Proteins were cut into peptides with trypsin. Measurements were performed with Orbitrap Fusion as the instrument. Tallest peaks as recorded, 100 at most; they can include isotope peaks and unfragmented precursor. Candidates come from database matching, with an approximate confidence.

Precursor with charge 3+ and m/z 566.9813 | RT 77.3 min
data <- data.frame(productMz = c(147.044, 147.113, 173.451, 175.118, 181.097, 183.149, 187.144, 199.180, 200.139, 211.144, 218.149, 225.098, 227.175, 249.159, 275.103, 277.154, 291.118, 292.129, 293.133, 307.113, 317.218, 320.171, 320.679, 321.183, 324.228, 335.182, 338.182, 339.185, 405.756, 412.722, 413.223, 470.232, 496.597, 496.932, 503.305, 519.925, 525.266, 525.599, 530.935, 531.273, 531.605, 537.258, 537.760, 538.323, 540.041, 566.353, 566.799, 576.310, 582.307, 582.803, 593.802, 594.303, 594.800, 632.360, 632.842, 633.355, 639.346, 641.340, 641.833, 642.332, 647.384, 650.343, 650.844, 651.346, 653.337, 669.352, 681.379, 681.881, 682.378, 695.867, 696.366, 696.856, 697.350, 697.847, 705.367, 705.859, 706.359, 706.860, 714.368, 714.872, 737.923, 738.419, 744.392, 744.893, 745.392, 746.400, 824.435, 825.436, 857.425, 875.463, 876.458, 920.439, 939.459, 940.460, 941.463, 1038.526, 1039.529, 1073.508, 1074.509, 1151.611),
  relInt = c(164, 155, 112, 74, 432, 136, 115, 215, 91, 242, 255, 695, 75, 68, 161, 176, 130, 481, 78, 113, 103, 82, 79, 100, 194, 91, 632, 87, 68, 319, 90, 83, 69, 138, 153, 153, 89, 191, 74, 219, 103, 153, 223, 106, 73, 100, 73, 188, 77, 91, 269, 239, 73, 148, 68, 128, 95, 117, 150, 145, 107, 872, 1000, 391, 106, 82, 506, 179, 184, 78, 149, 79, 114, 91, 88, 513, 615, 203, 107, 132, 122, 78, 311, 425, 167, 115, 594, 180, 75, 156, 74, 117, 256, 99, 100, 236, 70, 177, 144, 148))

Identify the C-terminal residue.
Arginine (R).

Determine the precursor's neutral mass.
1697.922 Da, from (m/z − 1.00728) × 3.

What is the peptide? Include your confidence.
SHLPIIVDPSHATGVR
Estimated confidence: 99%

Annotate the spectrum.
175.12 y1, 320.68 y6 2+, 824.44 y8, 412.72 y8 2+, 939.46 y9, 470.23 y9 2+, 1038.53 y10, 1151.61 y11, 576.31 y11 2+, 681.38 y13 2+, 737.92 y14 2+, 225.10 b2, 338.18 b3, 320.17 b3-H2O, 324.23 int. LPI, 538.32 int. PIIVD, 339.19 b3 iso1, 413.22 y8 2+ iso1, 681.88 y13 2+ iso1, 682.38 y13 2+ iso2, 738.42 y14 2+ iso1, 825.44 y8 iso1, 940.46 y9 iso1, 941.46 y9 iso2, 1039.53 y10 iso1

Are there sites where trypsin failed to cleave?
Missed sites: 0.

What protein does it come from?
3-deoxy-7-phosphoheptulonate synthase (aroF, A0A3E2VMD6, Enterocloster citroniae), residues 262 to 277 (shared; other genes: 1).